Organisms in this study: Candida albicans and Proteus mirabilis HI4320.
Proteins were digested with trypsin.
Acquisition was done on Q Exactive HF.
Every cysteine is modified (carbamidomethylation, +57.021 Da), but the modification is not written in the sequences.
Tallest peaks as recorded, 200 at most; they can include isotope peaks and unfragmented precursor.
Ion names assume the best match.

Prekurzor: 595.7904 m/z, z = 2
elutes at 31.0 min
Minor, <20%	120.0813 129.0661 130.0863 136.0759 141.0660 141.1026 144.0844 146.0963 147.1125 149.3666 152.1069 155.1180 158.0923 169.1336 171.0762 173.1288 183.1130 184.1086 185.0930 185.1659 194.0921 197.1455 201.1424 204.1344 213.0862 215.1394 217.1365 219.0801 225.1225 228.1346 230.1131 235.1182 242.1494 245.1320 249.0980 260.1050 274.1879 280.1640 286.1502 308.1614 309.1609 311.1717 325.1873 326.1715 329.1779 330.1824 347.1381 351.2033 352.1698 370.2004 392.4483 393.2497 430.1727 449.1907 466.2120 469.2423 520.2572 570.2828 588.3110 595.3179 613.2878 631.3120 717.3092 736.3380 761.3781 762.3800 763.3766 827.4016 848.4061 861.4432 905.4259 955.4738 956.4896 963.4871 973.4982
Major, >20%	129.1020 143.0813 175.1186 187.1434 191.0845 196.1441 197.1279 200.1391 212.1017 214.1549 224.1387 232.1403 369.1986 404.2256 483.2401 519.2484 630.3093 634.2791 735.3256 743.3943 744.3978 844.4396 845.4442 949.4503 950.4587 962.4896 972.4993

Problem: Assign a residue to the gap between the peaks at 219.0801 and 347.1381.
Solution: A difference of 128.0580 is observed; it matches glutamine (Q), residue mass 128.0586.

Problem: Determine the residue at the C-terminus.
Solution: The residue is arginine (R).

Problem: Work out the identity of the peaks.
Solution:
y1: 175.1186
y2: 232.1403
y3: 369.1986
y4: 483.2401
y5: 630.3093
y6: 743.3943
y7: 844.4396
y8: 972.4993
b2: 219.0801
b3: 347.1381
y1-NH3: 158.0923
y3-NH3: 352.1698
y4-NH3: 466.2120
y5-NH3: 613.2878
y8-NH3: 955.4738
b4-H2O: 430.1727
a2: 191.0845
F immonium: 120.0813
y3 iso1: 370.2004
y5 iso1: 631.3120
y6 iso1: 744.3978
y7 iso1: 845.4442
y8 iso1: 973.4982

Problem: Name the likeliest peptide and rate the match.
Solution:
1) SMQTLFNHGR	99%
Probable co-eluting peptide: QLTLTDDTQR (2+), giving b2 242.1494, y3 404.2256, y4 519.2484, y5 634.2791, y6 735.3256, y7 848.4061, y8 949.4503